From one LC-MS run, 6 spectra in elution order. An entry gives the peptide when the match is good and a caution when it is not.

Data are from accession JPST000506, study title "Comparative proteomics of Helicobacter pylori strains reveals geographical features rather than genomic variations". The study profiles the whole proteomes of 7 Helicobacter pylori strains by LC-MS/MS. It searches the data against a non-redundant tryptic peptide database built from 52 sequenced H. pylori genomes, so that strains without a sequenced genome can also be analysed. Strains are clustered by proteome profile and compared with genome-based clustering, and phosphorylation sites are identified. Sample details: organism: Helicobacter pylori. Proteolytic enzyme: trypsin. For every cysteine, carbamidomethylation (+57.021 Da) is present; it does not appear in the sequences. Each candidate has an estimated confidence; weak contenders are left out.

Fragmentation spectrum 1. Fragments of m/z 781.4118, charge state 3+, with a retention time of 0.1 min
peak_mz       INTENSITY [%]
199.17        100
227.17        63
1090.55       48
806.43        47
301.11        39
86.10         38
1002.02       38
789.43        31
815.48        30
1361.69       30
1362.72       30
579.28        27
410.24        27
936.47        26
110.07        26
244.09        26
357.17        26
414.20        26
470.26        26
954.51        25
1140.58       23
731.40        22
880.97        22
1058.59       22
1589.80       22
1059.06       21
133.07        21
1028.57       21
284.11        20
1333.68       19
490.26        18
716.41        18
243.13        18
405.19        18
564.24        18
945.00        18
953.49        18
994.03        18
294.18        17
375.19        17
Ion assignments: {"579.28": "y(6)", "806.43": "y(8) +NI", "953.49": "y(9) +F", "1090.55": "y(10) +H", "1361.69": "y(13) +SAL", "1589.80": "y(15) +EV", "1002.02": "y(19)(2+)", "936.47": "y(9)-NH3", "301.11": "int(DQG)", "470.26": "int(LIDQ)", "86.10": "L/I immonium", "110.07": "H immonium"}
Suggested sequence: LLIDQGIEVSALHFNIGFGGNK - 0.90
Formula: C107H168N28O31 | Observed mass: 2341.214 Da

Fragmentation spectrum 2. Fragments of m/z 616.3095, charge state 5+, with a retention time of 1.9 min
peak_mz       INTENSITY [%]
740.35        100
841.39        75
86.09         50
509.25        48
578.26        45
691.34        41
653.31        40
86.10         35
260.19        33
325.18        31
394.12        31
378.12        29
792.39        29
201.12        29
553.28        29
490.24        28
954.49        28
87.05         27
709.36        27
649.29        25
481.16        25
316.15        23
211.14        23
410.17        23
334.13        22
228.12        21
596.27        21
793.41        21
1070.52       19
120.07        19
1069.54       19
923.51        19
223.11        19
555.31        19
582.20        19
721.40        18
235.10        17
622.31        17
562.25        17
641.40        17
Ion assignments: {"490.24": "y(4)", "653.31": "y(5) +Y", "740.35": "y(6) +S", "841.39": "y(7) +T", "954.49": "y(8) +L", "553.28": "y(25)(5+)", "316.15": "b(3) +LSD", "649.29": "b(6) +FDA", "481.16": "int(SYDD)", "86.09": "L/I immonium"}
Suggested sequence: LSDFDAIASNHVSITPLNLDLTSYDDLK - 0.90
Formula: C136H213N33O48 | Protein's organism: Helicobacter pylori | Observed mass: 3076.511 Da

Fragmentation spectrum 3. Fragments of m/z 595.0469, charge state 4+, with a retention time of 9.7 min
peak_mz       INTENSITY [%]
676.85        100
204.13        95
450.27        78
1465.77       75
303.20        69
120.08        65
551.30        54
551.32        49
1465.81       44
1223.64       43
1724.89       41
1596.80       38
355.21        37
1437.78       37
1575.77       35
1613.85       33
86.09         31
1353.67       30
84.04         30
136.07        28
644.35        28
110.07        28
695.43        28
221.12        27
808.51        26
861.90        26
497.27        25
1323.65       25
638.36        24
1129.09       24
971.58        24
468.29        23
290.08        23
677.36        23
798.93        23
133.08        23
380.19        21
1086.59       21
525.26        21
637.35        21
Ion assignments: {"355.21": "y(3) +HAK", "468.29": "y(4) +L", "695.43": "y(6) +NI", "808.51": "y(7) +L", "971.58": "y(8) +Y", "1575.77": "y(13)", "861.90": "y(14)(2+) +F", "525.26": "b(6)-NH3", "638.36": "b(7)-NH3", "84.04": "E-H2O immonium"}
Suggested sequence: ANGVSLIFCEEDAYLNILHAK - 0.90
Formula: C106H165N27O33S | Observed mass: 2376.158 Da

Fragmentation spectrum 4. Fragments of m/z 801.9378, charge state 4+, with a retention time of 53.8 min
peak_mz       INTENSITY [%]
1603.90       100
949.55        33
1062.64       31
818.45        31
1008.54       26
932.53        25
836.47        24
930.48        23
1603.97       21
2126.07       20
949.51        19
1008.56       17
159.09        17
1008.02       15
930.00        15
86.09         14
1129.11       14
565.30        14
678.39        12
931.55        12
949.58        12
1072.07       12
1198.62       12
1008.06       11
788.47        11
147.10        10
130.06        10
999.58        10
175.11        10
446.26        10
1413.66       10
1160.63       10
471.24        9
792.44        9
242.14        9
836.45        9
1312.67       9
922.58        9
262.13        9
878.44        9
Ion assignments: {"930.00": "y(14)(2+)", "1008.02": "y(16)(2+) +GV", "1072.07": "y(17)(2+) +Q", "678.39": "b(7)", "836.45": "b(9) +GT", "949.55": "b(10) +L", "1062.64": "b(11) +L", "2126.07": "y(17)-NH3", "818.45": "b(9)-H2O", "931.55": "b(10)-H2O", "1129.11": "b(21)-H2O(2+)"}
Suggested sequence: LGSGLHLGTLLQGVFVRPNEWLNEQWIK - 0.60
Observed mass: 3203.722 Da

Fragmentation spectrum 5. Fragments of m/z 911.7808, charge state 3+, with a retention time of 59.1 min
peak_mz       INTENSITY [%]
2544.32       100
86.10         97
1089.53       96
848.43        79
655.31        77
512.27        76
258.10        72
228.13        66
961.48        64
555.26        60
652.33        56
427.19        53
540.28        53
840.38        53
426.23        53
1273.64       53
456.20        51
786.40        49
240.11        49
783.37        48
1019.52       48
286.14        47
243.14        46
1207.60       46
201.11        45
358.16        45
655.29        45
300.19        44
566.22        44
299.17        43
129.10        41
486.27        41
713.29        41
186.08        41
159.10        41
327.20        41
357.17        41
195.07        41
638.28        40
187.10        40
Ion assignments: {"783.37": "y(13)(2+)", "840.38": "y(14)(2+) +N", "300.19": "b(3) +SVL", "86.10": "L/I immonium"}
Suggested sequence: SVLNAIDEVINDGIIHDEYDIM(ox)TK - 0.60
Observed mass: 2732.321 Da

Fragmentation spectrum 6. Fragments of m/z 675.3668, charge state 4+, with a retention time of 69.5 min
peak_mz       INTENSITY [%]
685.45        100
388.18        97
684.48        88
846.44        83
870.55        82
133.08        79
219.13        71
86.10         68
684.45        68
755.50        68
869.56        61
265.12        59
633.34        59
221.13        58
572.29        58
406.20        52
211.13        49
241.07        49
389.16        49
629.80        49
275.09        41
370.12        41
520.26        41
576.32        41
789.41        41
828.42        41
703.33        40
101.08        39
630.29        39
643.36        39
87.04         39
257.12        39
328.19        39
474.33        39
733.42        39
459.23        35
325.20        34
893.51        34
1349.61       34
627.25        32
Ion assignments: {"474.33": "y(4)", "684.48": "y(6) +PI", "755.50": "y(7) +A", "869.56": "y(8) +N", "406.20": "b(3) +EYL", "789.41": "b(7)", "846.44": "b(8) +G", "388.18": "b(3)-H2O", "459.23": "b(4)-H2O", "643.36": "b(6)-H2O", "828.42": "b(8)-H2O", "265.12": "a(2)", "86.10": "L/I immonium"}
Suggested sequence: EYLALAQGIIEEEQEINAPILTIK - 0.90
Formula: C122H200N28O40 | Observed mass: 2697.438 Da